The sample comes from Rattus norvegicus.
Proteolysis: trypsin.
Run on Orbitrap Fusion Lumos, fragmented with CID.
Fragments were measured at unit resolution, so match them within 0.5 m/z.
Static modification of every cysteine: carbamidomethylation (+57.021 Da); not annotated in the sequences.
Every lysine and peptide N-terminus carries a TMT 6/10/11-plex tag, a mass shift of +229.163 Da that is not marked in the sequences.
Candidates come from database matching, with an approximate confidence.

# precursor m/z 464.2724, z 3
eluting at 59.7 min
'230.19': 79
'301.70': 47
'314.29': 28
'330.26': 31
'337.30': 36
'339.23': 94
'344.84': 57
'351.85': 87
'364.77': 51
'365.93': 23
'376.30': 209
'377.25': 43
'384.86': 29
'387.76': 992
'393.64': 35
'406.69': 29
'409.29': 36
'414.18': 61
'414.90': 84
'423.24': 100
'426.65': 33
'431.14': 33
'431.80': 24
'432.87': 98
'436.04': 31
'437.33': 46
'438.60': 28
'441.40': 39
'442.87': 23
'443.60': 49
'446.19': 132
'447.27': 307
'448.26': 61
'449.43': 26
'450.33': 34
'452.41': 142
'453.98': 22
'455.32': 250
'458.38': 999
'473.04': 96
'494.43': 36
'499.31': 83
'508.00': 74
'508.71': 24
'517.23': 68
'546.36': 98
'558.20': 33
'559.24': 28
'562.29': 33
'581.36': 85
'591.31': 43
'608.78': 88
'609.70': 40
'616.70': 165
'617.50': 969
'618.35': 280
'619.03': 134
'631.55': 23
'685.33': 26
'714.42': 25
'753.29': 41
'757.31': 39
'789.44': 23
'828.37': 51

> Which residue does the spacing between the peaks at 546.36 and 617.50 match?
That is a gap of 71.14, so it matches alanine (A) (residue mass 71.04).

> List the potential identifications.
SERGDAVAK (0.99)

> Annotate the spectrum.
b4^2 (330.26) | y1 (376.30) | y1+i (377.25) | b5^2 (387.76) | b6^2 (423.24) | b2 (446.19) | y2 (447.27) | y2+i (448.26) | precursor-H2O^3 (458.38) | b7^2 or y7^2 (473.04) | b8-H2O^2 (499.31) | y3 (546.36) | y4 (617.50) | y4+i (618.35) | y6 (789.44)

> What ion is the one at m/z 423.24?
The identity of the m/z 423.24 peak is b6^2: the first 6 residues (SERGDA), charge 2+.

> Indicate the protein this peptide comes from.
Proteasome activator complex subunit 1 (Psme1, Q63797), residues 179 to 187; the same sequence is also encoded elsewhere (other genes: 4).

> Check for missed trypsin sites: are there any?
The peptide has 1, after R3.

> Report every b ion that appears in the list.
b2, b4, b5 and b6.